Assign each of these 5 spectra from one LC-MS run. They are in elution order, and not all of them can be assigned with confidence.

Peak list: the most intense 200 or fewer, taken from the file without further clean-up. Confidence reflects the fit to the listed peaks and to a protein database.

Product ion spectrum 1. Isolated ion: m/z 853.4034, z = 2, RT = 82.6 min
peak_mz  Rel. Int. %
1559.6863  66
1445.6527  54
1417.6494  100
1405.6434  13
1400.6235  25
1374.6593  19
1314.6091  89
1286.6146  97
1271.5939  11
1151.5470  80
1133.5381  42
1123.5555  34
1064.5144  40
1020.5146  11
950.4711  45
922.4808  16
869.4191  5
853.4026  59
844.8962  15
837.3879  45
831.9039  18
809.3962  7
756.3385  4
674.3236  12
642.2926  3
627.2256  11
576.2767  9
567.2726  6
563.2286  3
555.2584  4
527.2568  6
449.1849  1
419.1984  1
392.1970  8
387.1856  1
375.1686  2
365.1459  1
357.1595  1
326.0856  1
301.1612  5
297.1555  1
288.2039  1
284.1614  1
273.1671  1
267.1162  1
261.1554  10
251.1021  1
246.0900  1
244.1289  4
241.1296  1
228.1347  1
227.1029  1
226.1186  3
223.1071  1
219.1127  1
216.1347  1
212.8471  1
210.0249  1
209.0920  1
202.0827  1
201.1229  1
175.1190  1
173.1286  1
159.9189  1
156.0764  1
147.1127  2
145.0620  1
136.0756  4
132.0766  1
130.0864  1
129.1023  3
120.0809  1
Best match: (+43.01)-TRPEFYLNSYMNK (0.55)
Fragment matches:
- y1, 147.1127
- y2, 261.1554
- y3, 392.1970
- y4, 555.2584
- y5, 642.2926
- y6, 756.3385
- y7, 869.4191
- y11, 1405.6434
- b1, 145.0620
- b2, 301.1612
- b4, 527.2568
- b5, 674.3236
- b6, 837.3879
- b6 2+, 419.1984
- b7, 950.4711
- b8, 1064.5144
- b9, 1151.5470
- b9 2+, 576.2767
- b10, 1314.6091
- b11, 1445.6527
- b12, 1559.6863
- y1-H2O, 129.1023
- y1-NH3, 130.0864
- y2-NH3, 244.1289
- y3-NH3, 375.1686
- b9-H2O, 1133.5381
- b9-H2O 2+, 567.2726
- a2, 273.1671
- a6, 809.3962
- a7, 922.4808
- a9, 1123.5555
- a10, 1286.6146
- a11, 1417.6494
- p-NH3 2+, 844.8962
- p 2+, 853.4026
- int. NS, 202.0827
- int. PE-H2O, 209.0920
- int. SY-CO, 223.1071
- int. PE, 227.1029
- int. LN, 228.1347
- int. MN, 246.0900
- int. SY, 251.1021
- int. NSY, 365.1459
- imm(F), 120.0809
- imm(Y), 136.0756

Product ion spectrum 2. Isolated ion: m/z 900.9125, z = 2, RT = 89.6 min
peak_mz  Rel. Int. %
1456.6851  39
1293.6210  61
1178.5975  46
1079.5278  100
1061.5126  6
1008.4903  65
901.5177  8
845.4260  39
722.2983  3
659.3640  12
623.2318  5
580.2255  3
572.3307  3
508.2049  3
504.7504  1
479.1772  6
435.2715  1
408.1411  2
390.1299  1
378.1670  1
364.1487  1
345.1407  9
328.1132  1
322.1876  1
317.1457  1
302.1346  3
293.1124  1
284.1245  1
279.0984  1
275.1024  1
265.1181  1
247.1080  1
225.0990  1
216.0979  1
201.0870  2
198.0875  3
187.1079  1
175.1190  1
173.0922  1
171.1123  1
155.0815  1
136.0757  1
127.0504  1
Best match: (+43.01)-TAEYDVAYGESHLFR (0.85)
Formula: C80H113N21O27; Mass error: -0.6 ppm; Bonds covered: 12 of 14; Protein: Collagen alpha-1(VI) chain (COL6A1, P12109); Order not shown by the fragments: T1-A2, G9-E10
Fragment matches:
- y1, 175.1190
- y2, 322.1876
- y3, 435.2715
- y4, 572.3307
- y5, 659.3640
- y7, 845.4260
- y8, 1008.4903
- y8 2+, 504.7504
- y9, 1079.5278
- y10, 1178.5975
- y11, 1293.6210
- y12, 1456.6851
- b2, 216.0979
- b3, 345.1407
- b4, 508.2049
- b5, 623.2318
- b6, 722.2983
- y9-H2O, 1061.5126
- b2-H2O, 198.0875
- a3, 317.1457
- int. VA, 171.1123
- int. AE-CO, 173.0922
- int. AE, 201.0870
- int. SH, 225.0990
- int. EY-CO, 265.1181
- int. EY-H2O, 275.1024
- int. YD, 279.0984
- int. EY, 293.1124
- int. AEY, 364.1487
- int. YDV, 378.1670
- int. EYD-H2O, 390.1299
- int. EYD, 408.1411
- int. AEYD, 479.1772
- imm(Y), 136.0757

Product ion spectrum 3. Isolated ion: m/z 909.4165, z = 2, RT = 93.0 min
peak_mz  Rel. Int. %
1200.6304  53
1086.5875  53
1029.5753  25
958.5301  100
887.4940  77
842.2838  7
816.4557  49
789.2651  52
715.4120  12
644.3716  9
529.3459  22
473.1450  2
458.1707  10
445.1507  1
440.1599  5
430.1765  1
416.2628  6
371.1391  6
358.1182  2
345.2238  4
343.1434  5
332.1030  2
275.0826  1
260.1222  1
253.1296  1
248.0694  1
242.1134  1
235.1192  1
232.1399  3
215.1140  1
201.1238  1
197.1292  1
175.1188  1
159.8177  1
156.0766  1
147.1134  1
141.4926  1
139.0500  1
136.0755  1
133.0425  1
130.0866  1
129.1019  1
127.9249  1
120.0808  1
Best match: C(+39.99)GGLSC(+57.02)NGAAATADLALGR (0.70)
Fragment matches:
- y1, 175.1188
- y2, 232.1399
- y3, 345.2238
- y4, 416.2628
- y5, 529.3459
- y6, 644.3716
- y7, 715.4120
- y8, 816.4557
- y9, 887.4940
- y10, 958.5301
- y11, 1029.5753
- y12, 1086.5875
- y13, 1200.6304
- b4, 371.1391
- b5, 458.1707
- b8, 789.2651
- y2-NH3, 215.1140
- b5-H2O, 440.1599
- b9-H2O, 842.2838
- a4, 343.1434
- a5, 430.1765
- int. LS, 201.1238
- int. SC(+57.02), 248.0694
- int. C(+57.02)N, 275.0826
- int. C(+57.02)NG, 332.1030
- imm(C(cam)), 133.0425

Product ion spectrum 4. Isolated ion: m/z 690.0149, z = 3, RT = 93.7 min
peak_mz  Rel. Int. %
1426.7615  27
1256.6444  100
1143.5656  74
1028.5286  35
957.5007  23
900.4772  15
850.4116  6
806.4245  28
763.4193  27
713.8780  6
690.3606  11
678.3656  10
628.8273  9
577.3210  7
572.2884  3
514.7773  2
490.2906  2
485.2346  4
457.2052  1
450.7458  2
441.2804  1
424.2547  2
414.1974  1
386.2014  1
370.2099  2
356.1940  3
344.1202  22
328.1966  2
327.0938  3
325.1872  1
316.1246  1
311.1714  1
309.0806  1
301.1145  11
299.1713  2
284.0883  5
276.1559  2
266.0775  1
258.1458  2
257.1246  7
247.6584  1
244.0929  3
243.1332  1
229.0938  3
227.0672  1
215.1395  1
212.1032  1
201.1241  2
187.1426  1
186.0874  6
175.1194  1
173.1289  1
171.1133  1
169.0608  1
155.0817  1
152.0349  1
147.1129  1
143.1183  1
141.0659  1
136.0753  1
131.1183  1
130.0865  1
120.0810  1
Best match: (+43.01)-GQDLGQAVLDAGHSVSTLEK (0.60)
Fragment matches:
- y1, 147.1129
- y2, 276.1559
- y4, 490.2906
- y5, 577.3210
- y7, 763.4193
- y8, 900.4772
- y8 2+, 450.7458
- y9, 957.5007
- y10, 1028.5286
- y10 2+, 514.7773
- y11, 1143.5656
- y11 2+, 572.2884
- y12, 1256.6444
- y12 2+, 628.8273
- y13 2+, 678.3656
- y14, 1426.7615
- y14 2+, 713.8780
- y16 2+, 806.4245
- b2, 229.0938
- b3, 344.1202
- b4, 457.2052
- y1-NH3, 130.0865
- y2-H2O, 258.1458
- b3-NH3, 327.0938
- a3, 316.1246
- int. LG-CO, 143.1183
- int. LG, 171.1133
- int. GQ, 186.0874
- int. TL-CO, 187.1426
- int. TL, 215.1395
- int. LE, 243.1332
- int. QD, 244.0929
- int. GQA, 257.1246
- int. LGQ, 299.1713
- int. GQAV, 356.1940
- int. LGQA, 370.2099
- int. QDLG, 414.1974

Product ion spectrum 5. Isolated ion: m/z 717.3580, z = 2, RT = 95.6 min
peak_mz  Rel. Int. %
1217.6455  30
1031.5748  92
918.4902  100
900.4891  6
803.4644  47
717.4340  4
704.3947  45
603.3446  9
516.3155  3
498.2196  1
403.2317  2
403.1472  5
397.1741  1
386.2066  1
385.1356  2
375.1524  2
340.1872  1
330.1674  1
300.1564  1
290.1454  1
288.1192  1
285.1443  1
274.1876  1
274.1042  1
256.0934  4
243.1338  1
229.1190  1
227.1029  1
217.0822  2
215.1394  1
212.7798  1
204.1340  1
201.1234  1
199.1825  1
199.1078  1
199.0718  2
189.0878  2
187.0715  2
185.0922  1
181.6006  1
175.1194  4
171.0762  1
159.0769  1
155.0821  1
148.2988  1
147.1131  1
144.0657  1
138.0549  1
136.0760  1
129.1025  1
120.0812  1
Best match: DTGELN(+0.98)VTSILDR (0.99)
Formula: C59H100N16O25; Mass error: -2.2 ppm; Bonds covered: 11 of 12; Protein: Desmoglein-2 (DSG2, Q14126); Order not shown by the fragments: D1-T2
Fragment matches:
- y1, 175.1194
- y2, 290.1454
- y3, 403.2317
- y4, 516.3155
- y5, 603.3446
- y6, 704.3947
- y7, 803.4644
- y8, 918.4902
- y9, 1031.5748
- y11, 1217.6455
- b2, 217.0822
- b3, 274.1042
- b4, 403.1472
- y3-NH3, 386.2066
- y8-H2O, 900.4891
- b2-H2O, 199.0718
- b3-H2O, 256.0934
- b4-H2O, 385.1356
- b5-H2O, 498.2196
- a2, 189.0878
- a4, 375.1524
- int. TG, 159.0769
- int. GE, 187.0715
- int. VT, 201.1234
- int. EL-CO, 215.1394
- int. LN(+0.98), 229.1190
- int. EL, 243.1338
- int. TGE, 288.1192
- int. GEL, 300.1564

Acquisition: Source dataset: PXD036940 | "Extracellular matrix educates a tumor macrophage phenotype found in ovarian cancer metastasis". Sample: Homo sapiens. The study asks whether the tumor extracellular matrix directly educates tumor-associated macrophage phenotypes in ovarian cancer omental metastasis. Patient metastatic tissues were decellularized, and their ECM composition was profiled by ECM-focused proteomics; these profiles were grouped into ECM composition groups and related to disease score and immune cell counts. Monocytes were then cultured on the decellularized tissues. Sample conditions: clinical group: ovarian cancer metastasis; extract: ECM enrichment, urea solubilization, trypsin digest. Digestion enzyme: trypsin. Spectra were acquired on Q Exactive.